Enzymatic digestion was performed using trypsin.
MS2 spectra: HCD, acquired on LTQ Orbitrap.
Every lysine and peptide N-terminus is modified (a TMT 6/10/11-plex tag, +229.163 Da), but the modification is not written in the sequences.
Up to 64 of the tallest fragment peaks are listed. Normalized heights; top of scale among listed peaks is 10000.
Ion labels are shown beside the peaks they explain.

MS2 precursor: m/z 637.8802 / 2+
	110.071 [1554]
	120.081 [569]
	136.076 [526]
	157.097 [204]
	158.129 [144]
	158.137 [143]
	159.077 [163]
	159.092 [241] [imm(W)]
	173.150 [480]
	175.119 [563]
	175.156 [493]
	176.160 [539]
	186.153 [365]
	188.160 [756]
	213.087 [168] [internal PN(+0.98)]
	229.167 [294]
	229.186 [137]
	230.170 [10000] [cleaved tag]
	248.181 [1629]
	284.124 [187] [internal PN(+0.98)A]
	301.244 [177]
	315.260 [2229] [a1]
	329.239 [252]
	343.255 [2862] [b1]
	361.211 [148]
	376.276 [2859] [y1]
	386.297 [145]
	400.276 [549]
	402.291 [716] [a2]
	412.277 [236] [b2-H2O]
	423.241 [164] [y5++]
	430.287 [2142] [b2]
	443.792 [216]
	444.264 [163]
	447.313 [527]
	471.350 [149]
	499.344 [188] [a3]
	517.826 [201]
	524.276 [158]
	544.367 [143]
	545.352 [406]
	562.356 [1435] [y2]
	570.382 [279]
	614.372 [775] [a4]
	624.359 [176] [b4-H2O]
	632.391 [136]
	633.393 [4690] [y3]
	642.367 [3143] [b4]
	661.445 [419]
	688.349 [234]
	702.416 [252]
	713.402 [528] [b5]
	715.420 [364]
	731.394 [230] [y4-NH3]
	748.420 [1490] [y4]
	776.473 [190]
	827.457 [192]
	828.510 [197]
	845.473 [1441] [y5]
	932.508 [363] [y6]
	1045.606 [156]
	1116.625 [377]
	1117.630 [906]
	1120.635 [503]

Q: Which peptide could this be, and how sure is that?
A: LSPN(+0.98)AWK, probability 0.99

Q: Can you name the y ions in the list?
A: y1, y2, y3, y4, y5 and y6.

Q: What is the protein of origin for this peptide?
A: 2,4-dienoyl-CoA reductase [(3E)-enoyl-CoA-producing], mitochondrial (DECR1, Q16698), residues 156 to 162.